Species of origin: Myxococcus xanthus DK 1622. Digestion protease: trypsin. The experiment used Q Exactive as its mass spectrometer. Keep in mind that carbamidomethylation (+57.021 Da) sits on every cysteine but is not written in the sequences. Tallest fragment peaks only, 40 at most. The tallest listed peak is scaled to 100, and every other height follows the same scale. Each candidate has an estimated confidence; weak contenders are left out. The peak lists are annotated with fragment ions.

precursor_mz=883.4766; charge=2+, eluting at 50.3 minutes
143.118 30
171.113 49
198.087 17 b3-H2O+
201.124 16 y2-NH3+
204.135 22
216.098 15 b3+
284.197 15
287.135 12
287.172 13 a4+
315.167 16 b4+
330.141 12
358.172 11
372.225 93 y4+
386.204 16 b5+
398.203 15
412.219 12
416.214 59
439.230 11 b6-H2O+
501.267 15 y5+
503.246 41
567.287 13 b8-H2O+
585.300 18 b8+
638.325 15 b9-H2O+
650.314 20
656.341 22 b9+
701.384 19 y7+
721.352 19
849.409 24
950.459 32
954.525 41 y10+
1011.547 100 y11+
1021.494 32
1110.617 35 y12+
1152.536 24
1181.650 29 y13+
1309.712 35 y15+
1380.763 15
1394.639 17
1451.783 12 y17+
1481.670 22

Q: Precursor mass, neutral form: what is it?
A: 1764.939 Da, from (m/z − 1.00728) × 2.

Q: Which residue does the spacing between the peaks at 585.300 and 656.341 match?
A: Between the peaks lies a gap of 71.041, matching alanine (A), for which the residue mass is 71.037.

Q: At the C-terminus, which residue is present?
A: Lysine, symbol K.

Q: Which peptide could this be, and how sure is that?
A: GSAVAAGAAVGPGVSLEPGAK - 99%
Looks chimeric with: AVISGGQMATGAAFSPDGK (2+, m/z 882.93): 171.113 [b2+]; 204.135 [y2+]; 284.197 [b3+]; 416.214 [y4+]; 503.246 [y5+]; 650.314 [y6+]; 721.352 [y7+]; 849.409 [y9+]; 950.459 [y10+]; 1021.494 [y11+]; 1152.536 [y12+]; 1394.639 [y15+]; 1481.670 [y16+]